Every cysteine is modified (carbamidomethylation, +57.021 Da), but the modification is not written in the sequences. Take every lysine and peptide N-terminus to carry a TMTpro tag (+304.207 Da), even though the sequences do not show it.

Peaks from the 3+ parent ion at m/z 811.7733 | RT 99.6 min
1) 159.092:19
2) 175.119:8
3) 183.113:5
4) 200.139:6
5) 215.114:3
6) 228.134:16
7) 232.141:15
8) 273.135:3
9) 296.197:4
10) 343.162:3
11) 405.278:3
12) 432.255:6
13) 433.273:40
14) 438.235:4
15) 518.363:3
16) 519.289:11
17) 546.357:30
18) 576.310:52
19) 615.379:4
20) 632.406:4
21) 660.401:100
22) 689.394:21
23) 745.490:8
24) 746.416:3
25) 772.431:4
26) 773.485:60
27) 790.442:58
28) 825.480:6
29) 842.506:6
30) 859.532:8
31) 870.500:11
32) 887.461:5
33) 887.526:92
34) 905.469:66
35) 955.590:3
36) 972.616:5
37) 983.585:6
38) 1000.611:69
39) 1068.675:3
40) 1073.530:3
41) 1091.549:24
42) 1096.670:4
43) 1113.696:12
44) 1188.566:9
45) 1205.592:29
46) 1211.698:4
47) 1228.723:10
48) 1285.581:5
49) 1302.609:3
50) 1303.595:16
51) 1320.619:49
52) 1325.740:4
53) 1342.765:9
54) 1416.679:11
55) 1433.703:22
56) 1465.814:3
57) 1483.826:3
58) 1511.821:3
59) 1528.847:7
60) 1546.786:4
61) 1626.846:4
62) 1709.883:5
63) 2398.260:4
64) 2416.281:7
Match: QLNLNLLDNWDTLGSTVGR
Estimated confidence: near certain
Alternatives: n/a
Modified residues: only the fixed ones; Elemental formula: C100[13C]7H174N28[15N]2O34; Matched intensity: 93%; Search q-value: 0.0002; Stretches of unproven order: T16-V17
Matched peaks:
- immonium W, 159.092
- y1, 175.119
- internal LN-CO, 200.139
- y2-NH3, 215.114
- internal LN, 228.134
- y2, 232.141
- internal LDN, 343.162
- a1, 405.278
- y4, 432.255
- b1, 433.273
- a2, 518.363
- y5, 519.289
- b2, 546.357
- y6, 576.310
- a3, 632.406
- b3, 660.401
- y7, 689.394
- a4, 745.490
- y8-H2O, 772.431
- b4, 773.485
- y8, 790.442
- a5, 859.532
- b5-NH3, 870.500
- y16^2, 887.461
- b5, 887.526
- y9, 905.469
- a6, 972.616
- b6-NH3, 983.585
- b6, 1000.611
- y10-H2O, 1073.530
- y10, 1091.549
- b7-NH3, 1096.670
- b7, 1113.696
- y11-NH3, 1188.566
- y11, 1205.592
- b8-NH3, 1211.698
- b8, 1228.723
- y12-H2O, 1302.609
- y12-NH3, 1303.595
- y12, 1320.619
- b9-NH3, 1325.740
- b9, 1342.765
- y13-NH3, 1416.679
- y13, 1433.703
- b10-NH3, 1511.821
- b10, 1528.847
- y14, 1546.786
- b11-NH3, 1626.846

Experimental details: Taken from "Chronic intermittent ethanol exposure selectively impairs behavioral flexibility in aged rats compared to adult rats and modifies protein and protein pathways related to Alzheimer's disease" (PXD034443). Sample source (organism): Rattus norvegicus. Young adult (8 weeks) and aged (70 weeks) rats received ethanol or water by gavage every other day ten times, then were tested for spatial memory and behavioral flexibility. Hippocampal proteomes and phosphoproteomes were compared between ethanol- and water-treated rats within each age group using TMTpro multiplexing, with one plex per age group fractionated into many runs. Recorded for this sample: material: hippocampus; time: young adult (8 weeks old at start); tmt mix: ethanol gavage and water gavage rats; fraction: 11. The peptides come from proteins digested with trypsin. Spectrometer: Q Exactive HF.